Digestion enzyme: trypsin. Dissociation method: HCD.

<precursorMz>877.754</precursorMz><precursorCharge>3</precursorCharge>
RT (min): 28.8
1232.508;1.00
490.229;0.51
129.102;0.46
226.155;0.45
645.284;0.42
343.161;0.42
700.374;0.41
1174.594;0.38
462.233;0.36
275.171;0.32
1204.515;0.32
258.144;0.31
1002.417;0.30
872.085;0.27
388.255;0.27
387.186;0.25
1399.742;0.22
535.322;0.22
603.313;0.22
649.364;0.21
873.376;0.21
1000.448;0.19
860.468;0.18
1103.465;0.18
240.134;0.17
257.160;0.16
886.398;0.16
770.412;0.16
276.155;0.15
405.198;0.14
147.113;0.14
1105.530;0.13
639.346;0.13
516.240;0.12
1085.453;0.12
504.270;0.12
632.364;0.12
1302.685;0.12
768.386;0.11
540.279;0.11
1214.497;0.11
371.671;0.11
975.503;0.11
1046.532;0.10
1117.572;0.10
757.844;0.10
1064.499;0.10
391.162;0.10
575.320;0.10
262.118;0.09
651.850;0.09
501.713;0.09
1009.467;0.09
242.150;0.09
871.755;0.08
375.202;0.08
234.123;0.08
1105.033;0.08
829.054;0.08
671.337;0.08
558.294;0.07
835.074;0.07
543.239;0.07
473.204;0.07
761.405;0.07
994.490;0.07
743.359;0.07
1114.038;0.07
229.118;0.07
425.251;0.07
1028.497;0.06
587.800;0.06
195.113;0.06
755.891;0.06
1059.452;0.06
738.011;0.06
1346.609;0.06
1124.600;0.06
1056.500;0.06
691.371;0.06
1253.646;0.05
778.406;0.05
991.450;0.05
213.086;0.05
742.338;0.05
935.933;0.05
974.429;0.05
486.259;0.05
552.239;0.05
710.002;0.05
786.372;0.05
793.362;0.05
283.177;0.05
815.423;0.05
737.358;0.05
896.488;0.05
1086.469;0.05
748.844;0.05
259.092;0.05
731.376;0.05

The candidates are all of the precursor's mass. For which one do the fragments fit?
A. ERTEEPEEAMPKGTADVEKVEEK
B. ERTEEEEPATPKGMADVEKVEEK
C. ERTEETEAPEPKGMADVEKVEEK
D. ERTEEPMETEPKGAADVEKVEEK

D (ERTEEPMETEPKGAADVEKVEEK). For the b and y ions, the match counts are 19 for A, 17 for B, 17 for C and 34 for D.

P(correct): 98%
Peak assignments: 1232.508 (b10) | 129.102 (y1-H2O) | 226.155 (int. PK) | 645.284 (b5) | 700.374 (y13^2) | 1174.594 (y11) | 1204.515 (a10) | 258.144 (y2-H2O) | 1002.417 (b8) | 872.085 (precursor-NH3^3) | 387.186 (y3-H2O) | 1399.742 (y13) | 873.376 (b7) | 1000.448 (b18^2) | 860.468 (y7) | 1103.465 (b9) | 257.160 (int. KGA) | 886.398 (b16^2) | 276.155 (y2) | 405.198 (y3) | 147.113 (y1) | 1105.530 (b20-NH3^2) | 516.240 (b4) | 1085.453 (b9-H2O) | 504.270 (y4) | 632.364 (y5) | 1302.685 (y12) | 540.279 (int. PKGAAD) | 1214.497 (b10-H2O) | 371.671 (b6^2) | 975.503 (y8) | 1046.532 (y9) | 1117.572 (y10) | 757.844 (b13^2) | 1064.499 (b19^2) | 651.850 (y12^2) | 501.713 (b8^2) | 871.755 (precursor-H2O^3) | 1105.033 (b20-H2O^2) | 543.239 (b9-H2O^2) | 761.405 (y6) | 1114.038 (b20^2) | 229.118 (int. VE) | 425.251 (int. PKGAA) | 587.800 (y11^2) | 755.891 (y14-H2O^2) | 691.371 (y13-H2O^2) | 991.450 (b18-H2O^2) | 742.338 (b6) | 935.933 (b17^2) | 974.429 (a8) | 486.259 (y4-H2O) | 552.239 (b9^2) | 793.362 (b14^2) | 283.177 (int. PKG) | 815.423 (y15^2) | 748.844 (b13-H2O^2) | 259.092 (int. EE)